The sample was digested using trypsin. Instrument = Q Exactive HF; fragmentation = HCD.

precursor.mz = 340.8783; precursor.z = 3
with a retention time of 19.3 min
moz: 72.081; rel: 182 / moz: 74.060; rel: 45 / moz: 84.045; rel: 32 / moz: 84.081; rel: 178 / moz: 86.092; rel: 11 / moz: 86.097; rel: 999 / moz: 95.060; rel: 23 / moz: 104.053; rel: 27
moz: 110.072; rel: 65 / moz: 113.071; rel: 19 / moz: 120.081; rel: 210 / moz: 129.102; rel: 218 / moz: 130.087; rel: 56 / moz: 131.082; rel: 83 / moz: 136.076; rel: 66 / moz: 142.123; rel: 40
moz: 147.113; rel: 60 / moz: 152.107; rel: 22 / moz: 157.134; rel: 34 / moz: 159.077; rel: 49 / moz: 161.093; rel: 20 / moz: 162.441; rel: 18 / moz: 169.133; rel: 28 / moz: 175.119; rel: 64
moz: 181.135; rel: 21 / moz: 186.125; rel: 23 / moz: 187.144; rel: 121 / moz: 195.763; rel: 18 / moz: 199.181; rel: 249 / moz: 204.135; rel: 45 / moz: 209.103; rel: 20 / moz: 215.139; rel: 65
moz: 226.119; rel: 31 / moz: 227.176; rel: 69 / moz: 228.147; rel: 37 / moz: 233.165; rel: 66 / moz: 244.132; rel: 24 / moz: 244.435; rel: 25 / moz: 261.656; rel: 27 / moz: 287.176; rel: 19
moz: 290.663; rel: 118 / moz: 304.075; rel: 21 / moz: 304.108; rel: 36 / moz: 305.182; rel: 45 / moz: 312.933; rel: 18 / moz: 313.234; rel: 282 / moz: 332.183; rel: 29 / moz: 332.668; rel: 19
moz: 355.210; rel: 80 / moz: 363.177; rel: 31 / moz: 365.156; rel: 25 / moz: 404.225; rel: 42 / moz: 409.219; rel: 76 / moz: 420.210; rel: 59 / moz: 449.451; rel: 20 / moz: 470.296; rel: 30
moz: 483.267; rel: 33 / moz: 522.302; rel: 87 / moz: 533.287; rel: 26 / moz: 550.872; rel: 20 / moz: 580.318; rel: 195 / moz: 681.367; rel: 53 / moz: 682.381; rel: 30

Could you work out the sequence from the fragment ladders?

The precursor has m/z 340.8783 and charge 3+, which gives a neutral mass of 1019.613 Da.

For the y series, read from the C-terminus and start from water plus a proton (19.018):
y1 147.113: +128.095 = K
y3 355.210: +208.097 = possibly A + H (order not shown)
y4 483.267: +128.057 = Q
y5 580.318: +97.051 = P
y6 681.367: +101.049 = T
MH+ - last y ion: 339.25 = a stretch that the mass alone does not identify

Result: <gap 339.25>TPQ<gap 208.097>K, incomplete where a mass is shown.

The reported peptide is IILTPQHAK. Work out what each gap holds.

339.25 = IIL (calculated 339.252)
208.097 = HA (calculated 208.096)
Calculated mass 1019.613 Da; observed 1019.613 Da.

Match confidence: confident, 99%
Fragment assignments:
m/z 86.097: immonium L/I
m/z 199.181: a2+
m/z 129.102: y1-H2O+
m/z 580.318: y5+
m/z 84.081: immonium K-NH3
m/z 187.144: internal-LT-CO
m/z 290.663: y5++
m/z 355.210: y3+
m/z 227.176: b2+
m/z 110.072: immonium H
m/z 215.139: internal-LT
m/z 147.113: y1+
m/z 130.087: y1-NH3+
m/z 681.367: y6+
m/z 74.060: y1++
m/z 483.267: y4+
m/z 84.045: immonium Q-NH3
m/z 226.119: internal-PQ
m/z 363.177: internal-PQH
m/z 332.183: y6-H2O++
m/z 209.103: internal-HA